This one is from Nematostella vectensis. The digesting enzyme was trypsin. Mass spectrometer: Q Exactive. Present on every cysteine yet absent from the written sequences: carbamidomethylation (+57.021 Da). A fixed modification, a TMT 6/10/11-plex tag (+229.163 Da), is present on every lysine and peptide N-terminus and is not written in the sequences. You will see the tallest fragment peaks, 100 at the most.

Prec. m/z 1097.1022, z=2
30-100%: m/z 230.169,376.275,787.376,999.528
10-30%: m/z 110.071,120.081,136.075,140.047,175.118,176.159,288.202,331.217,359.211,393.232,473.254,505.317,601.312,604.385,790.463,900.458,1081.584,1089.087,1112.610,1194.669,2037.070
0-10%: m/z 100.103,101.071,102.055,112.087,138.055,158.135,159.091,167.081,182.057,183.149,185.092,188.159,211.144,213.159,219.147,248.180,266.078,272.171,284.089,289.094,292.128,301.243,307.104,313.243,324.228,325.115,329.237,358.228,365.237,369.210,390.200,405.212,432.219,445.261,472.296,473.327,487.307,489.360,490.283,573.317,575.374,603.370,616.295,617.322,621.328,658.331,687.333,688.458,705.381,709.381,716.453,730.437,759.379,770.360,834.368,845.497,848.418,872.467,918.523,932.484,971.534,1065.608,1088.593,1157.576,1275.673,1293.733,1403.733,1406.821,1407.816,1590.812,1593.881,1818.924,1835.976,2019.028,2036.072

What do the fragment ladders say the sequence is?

Precursor: m/z 1097.1022; charge: 2+; neutral mass: 2192.190 Da.

Beginning at water plus a proton (19.018), read the y ions from the C-terminus:
y1 376.275: +357.257 = K(+229.16)
y2 505.317: +129.042 = E
y3 604.385: +99.068 = V
y4 790.463: +186.078 = W
y5 918.523: +128.060 = Q
y6 1081.584: +163.061 = Y
y7 1194.669: +113.085 = L/I
y8 1293.733: +99.064 = V
y9 1406.821: +113.088 = L/I
Whole peptide (MH+) minus the last y ion: 786.38 = an unread stretch

We read the b series from the N-terminus, starting from a proton (1.007):
b1 359.211: +358.204 = E with the terminal +229.16
b2 473.254: +114.043 = N
b3 601.312: +128.058 = Q
b4 658.331: +57.019 = G
b5 787.376: +129.045 = E
b6 900.458: +113.082 = L/I
b7 999.528: +99.070 = V
b8 1112.610: +113.082 = L/I
b9 1275.673: +163.063 = Y
b10 1403.733: +128.060 = Q

For the matched peptide, ENQGEIVLYQWVEK, the calculated mass is 2192.188 Da. These steps cannot tell L from I.

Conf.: 0.99
Peak identities: 230.169 -> intact tag; 376.275 -> y(1); 787.376 -> b(5); 999.528 -> b(7); 900.458 -> b(6); 505.317 -> y(2); 1089.087 -> precursor-NH3(2+) 13C; 1112.610 -> b(8); 790.463 -> y(4); 359.211 -> b(1); 604.385 -> y(3); 1081.584 -> y(6); 473.254 -> b(2); 601.312 -> b(3); 1194.669 -> y(7); 136.075 -> immonium Y; 331.217 -> a(1); 918.523 -> y(5); 1088.593 -> precursor-NH3(2+); 159.091 -> immonium W; 759.379 -> a(5); 1403.733 -> b(10); 573.317 -> a(3); 872.467 -> a(6); 1293.733 -> y(8); 1275.673 -> b(9); 658.331 -> b(4); 101.071 -> immonium Q; 487.307 -> y(2)-H2O; 971.534 -> a(7); 292.128 -> int. YQ; 445.261 -> a(2); 102.055 -> immonium E; 405.212 -> int. LYQ; 1406.821 -> y(9); 213.159 -> int. IV